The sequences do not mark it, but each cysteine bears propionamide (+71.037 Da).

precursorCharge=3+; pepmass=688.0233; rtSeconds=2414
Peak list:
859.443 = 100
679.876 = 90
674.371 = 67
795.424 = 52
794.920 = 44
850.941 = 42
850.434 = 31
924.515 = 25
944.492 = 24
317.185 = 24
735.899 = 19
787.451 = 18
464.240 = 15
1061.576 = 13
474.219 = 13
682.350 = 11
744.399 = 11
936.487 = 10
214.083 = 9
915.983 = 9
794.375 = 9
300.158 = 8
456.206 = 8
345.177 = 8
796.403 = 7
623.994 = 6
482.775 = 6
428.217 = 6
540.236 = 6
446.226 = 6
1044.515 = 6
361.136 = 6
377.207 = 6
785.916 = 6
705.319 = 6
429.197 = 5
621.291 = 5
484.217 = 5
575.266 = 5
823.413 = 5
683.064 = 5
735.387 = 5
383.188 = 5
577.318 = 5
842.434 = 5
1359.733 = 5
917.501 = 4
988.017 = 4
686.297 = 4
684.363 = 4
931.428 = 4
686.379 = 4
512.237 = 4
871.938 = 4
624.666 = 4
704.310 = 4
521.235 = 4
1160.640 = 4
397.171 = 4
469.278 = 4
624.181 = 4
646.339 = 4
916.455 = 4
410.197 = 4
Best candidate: SSGIETEPTVHHLPLSTEK
Certainty: 0.99
Lower-ranked matches: n/a
Theoretical neutral mass: 2061.0378 Da; Error: +5.0 ppm; Backbone bonds with an ion: 15 of 18; From protein: Band 4.1-like protein 3 (EPB41L3, Q9Y2J2); Residues: 832-850; Organism: Homo sapiens; Measured neutral mass: 2061.048 Da; Cleavage: one end was not made by the enzyme; Order taken from the database: P8-T9, T17-K19
Fragment annotation: b3-18 (214.083); int GIE (300.158); b4 (345.177); y3 (377.207); int TEPT (429.197); y4-18 (446.226); b5-18 (456.206); y4 (464.240); b5 (474.219); b6 (575.266); y5 (577.318); y6 (674.371); y12^2 (679.876); precursor-17^3 (682.350); b7-18 (686.297); b7 (704.310); y13-18^2 (735.387); y13^2 (744.399); y14-18^2 (785.916); y7 (787.451); y14^2 (794.920); y14^2+i (795.424); y15-18^2 (850.434); y15-18^2+i (850.941); y15^2 (859.443); y16^2 (915.983); y8 (924.515); y17^2 (944.492); y18^2 (988.017); y9 (1061.576); y10 (1160.640)

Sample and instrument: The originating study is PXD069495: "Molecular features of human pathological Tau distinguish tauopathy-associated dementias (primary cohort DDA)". Biological source: Homo sapiens. Experimental condition: material: cerebral cortex; clinical group: Alzheimer disease; extract: sarkosyl-insoluble fraction. The sample was digested using trypsin. Instrument for these spectra: timsTOF Pro.